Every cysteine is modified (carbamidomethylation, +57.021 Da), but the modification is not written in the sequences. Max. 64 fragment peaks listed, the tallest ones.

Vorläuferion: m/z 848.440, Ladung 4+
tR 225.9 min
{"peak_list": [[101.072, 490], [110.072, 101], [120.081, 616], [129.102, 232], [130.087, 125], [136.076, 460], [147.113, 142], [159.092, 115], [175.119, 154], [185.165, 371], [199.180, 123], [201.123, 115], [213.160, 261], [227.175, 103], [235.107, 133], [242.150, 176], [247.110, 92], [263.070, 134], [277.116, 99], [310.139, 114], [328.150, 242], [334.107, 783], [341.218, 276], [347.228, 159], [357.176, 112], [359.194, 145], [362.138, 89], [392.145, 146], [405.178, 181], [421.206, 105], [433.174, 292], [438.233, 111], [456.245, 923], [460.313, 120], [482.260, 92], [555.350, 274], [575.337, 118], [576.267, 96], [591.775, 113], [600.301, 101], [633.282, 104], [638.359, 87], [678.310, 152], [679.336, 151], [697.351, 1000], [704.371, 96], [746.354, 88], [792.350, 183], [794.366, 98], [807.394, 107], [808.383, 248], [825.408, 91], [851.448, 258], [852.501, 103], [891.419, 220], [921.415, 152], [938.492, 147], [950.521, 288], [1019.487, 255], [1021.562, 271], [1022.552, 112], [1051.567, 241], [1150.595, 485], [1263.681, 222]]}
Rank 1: VLQPPPEQENVQYAGLDFEAILLQPGSPPDK via the M+1 peak
Assignment confidence: probable, 90%
Modified residues: none; Elemental formula: C154H237N37O49; Calculated mass: 3388.7191 Da; Cleavages seen: 10 of 30; From protein: Acylamino-acid-releasing enzyme (APEH, P13798); Position in protein: 467-497; Species: Homo sapiens; Precursor neutral mass: 3389.731 Da (M+1 peak); Order taken from the database: V1-L2, P4-I21, G26-S27, P29-D30
Ion assignments: immonium Q (101.072); immonium F (120.081); y1-18 (129.102); y1-17 (130.087); immonium Y (136.076); y1 (147.113); a2 (185.165); b2 (213.160); int(AGL) (242.150); int(PPD) (310.139); b3 (341.218); int(AGLD) (357.176); y3 (359.194); int(DFE) (392.145); int(PPPE) (421.206); y4-18 (438.233); y4 (456.245); y6 (600.301); int(PPPEQE) (678.310); y7-18 (679.336); y7 (697.351); y8-18 (807.394); y8-17 (808.383); y8 (825.408); y9 (938.492); y10 (1051.567)

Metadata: Organism of origin: Homo sapiens. The sample: strain: ZR-75-1; material: cultured breast cancer cells; health: breast carcinoma cell line; method: label-free LC-MS/MS, Q Exactive. Proteolysis was carried out with trypsin. The fragmentation method was HCD.